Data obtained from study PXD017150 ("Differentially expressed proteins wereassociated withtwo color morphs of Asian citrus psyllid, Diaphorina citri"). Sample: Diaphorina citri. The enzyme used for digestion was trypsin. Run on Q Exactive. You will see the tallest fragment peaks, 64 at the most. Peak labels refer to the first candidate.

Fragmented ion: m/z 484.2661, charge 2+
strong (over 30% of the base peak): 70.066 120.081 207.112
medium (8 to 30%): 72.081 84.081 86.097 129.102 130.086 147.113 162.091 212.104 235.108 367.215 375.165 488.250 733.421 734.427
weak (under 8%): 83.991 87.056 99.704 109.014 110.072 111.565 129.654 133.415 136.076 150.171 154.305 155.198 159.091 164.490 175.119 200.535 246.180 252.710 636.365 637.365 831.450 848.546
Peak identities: {"y1": 147.113, "y2": 246.180, "y5": 636.365, "y6": 733.421, "y6++": 367.215, "b2": 235.108, "y1-H2O": 129.102, "y1-NH3": 130.086, "a2": 207.112, "PN internal": 212.104, "PNY internal": 375.165, "PNYI internal": 488.250, "imm(P)": 70.066, "imm(V)": 72.081, "imm(K-NH3)": 84.081, "imm(L/I)": 86.097, "imm(N)": 87.056, "imm(F)": 120.081, "imm(Y)": 136.076}
Candidates:
1) FSPNYIVK (90%)
Monoisotopic mass: 966.5175 Da
Mass error: +0.2 ppm
Matched intensity: 77%
Bond coverage: 4 of 7
Measured neutral mass: 966.518 Da
Residues the ladder does not order: F1-S2, N4-I6